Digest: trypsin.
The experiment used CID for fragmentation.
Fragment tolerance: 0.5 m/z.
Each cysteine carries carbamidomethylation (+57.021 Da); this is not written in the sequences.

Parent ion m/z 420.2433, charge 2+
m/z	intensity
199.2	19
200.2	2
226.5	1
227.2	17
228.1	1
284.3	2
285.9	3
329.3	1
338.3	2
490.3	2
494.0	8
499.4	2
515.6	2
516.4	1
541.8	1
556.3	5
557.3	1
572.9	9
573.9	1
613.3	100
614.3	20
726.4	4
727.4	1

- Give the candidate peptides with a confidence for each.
  LLGFAYR
Conf.: 99%
Runners-up: none in contention

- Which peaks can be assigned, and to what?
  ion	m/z
a2	199.2
b2	227.2
b3	284.3
y4	556.3
y4 M+1	557.3
y5	613.3
y5 M+1	614.3
y6	726.4
y6 M+1	727.4